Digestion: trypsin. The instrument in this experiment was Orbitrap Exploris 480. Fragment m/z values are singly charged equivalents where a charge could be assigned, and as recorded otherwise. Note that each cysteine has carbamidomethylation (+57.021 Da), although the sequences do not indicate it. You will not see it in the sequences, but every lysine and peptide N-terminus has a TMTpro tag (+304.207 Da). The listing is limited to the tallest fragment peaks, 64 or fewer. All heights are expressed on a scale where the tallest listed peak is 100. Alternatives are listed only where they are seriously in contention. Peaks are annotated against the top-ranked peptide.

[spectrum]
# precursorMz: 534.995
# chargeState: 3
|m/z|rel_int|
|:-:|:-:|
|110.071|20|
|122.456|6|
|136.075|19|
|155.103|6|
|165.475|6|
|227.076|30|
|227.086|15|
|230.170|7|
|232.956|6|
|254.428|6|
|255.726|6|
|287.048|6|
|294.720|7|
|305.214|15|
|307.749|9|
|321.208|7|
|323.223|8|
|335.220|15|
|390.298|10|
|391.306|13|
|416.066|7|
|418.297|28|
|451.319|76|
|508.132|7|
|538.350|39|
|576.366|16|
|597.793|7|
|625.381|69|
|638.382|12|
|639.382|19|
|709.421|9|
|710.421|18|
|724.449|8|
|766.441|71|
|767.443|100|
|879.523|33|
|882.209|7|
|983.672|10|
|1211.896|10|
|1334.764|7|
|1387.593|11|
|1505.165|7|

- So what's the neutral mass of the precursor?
  A neutral mass of 1601.963 Da follows from (m/z − 1.00728) × 3.

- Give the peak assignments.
  451.319 -> y1, 766.441 -> b5, 625.381 -> y3, 538.350 -> y2, 879.523 -> b6, 418.297 -> b1, 136.075 -> imm Y, 305.214 -> cleaved tag, 638.382 -> b3, 390.298 -> a1, 709.421 -> b4, 724.449 -> y4

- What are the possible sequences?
  #1 IYGAGIVSSK (99%)

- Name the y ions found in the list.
  y1, y2, y3 and y4.